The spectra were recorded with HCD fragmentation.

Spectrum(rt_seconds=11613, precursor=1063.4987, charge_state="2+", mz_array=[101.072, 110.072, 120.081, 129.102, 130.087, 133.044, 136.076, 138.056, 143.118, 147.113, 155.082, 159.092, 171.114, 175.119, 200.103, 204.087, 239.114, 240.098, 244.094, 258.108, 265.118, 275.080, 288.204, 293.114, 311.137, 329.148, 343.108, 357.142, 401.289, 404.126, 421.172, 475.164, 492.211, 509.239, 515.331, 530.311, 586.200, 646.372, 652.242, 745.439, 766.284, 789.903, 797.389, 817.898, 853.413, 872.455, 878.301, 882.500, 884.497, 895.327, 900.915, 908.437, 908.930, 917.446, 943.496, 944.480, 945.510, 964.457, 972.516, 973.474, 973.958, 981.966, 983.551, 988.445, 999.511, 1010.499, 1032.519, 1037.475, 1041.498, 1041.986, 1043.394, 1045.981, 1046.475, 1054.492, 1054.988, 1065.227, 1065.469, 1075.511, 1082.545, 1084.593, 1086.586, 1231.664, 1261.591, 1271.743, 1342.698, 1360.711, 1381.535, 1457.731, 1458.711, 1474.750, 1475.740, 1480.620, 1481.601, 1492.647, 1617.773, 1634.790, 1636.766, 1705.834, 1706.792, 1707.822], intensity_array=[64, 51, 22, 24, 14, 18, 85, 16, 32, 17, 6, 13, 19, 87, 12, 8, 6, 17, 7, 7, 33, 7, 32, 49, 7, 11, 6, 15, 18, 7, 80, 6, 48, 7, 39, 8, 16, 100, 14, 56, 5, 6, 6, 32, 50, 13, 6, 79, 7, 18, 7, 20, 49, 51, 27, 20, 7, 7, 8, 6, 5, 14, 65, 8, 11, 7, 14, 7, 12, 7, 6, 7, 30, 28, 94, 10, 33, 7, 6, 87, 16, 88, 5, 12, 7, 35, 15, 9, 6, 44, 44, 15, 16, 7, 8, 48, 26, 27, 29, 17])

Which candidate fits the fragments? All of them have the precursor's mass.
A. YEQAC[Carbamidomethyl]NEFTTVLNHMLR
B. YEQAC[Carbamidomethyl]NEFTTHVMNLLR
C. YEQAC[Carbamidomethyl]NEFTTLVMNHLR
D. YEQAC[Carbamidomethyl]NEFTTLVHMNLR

Answer: B, YEQAC[Carbamidomethyl]NEFTTHVMNLLR.

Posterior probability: 99%
Peaks accounted for: {"646.372": "y5", "1054.988": "prec-NH3^2+", "1231.664": "y10", "175.119": "y1", "1084.593": "y9", "136.076": "Y immonium", "421.172": "b3", "882.500": "y7", "983.551": "y8", "101.072": "Q immonium", "745.439": "y6", "110.072": "H immonium", "917.446": "y15^2+", "853.413": "y14^2+", "293.114": "b2", "908.930": "y15-NH3^2+", "492.211": "b4", "1634.790": "y13", "1474.750": "y12", "515.331": "y4", "1360.711": "y11", "265.118": "a2", "817.898": "y13^2+", "288.204": "y2", "1054.492": "prec-H2O^2+", "1705.834": "y14", "120.081": "F immonium", "908.437": "y15-H2O^2+", "895.327": "b7", "401.289": "y3", "133.044": "C(cam) immonium", "240.098": "internal EQ-H2O", "1480.620": "b12", "981.966": "y16^2+", "652.242": "b5", "200.103": "internal QA", "329.148": "internal EQA", "1457.731": "y12-NH3", "275.080": "internal C[Carbamidomethyl]N", "258.108": "internal EQ", "311.137": "internal EQA-H2O", "1342.698": "y11-H2O", "244.094": "internal NE", "404.126": "internal C[Carbamidomethyl]NE", "239.114": "internal TH", "475.164": "internal AC[Carbamidomethyl]NE", "878.301": "b7-NH3", "766.284": "b6"}